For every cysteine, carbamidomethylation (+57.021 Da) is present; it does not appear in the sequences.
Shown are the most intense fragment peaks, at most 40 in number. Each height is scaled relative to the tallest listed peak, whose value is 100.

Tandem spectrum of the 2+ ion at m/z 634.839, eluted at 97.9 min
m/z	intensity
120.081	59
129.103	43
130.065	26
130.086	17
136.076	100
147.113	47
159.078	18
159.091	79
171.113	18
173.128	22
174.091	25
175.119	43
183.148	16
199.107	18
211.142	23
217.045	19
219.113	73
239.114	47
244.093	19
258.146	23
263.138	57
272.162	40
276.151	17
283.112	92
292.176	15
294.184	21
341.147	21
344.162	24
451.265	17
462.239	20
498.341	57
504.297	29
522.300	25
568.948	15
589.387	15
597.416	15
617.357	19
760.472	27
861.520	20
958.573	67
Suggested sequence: M[Oxidation]YPTYVPILR
Est. probability: 99%
Modifications: oxidation on M1; Calculated monoisotopic mass: 1267.6635 Da; Bonds covered: 5 of 9; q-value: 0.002; Neutral mass: 1267.663 Da
Annotated peaks: 136.076: imm. Y, 175.119: y1, 283.112: a2, 344.162: b3-CH4SO, 498.341: y4, 760.472: y6, 861.520: y7, 958.573: y8

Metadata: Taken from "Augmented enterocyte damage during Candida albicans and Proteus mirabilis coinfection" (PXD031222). Organisms in this study: Candida albicans and Proteus mirabilis HI4320. The sample: strain: HI4320; medium: KBM cell culture medium; treatment: none (unconditioned medium); time: 5 h. Digestion: trypsin. Recorded on Q Exactive HF.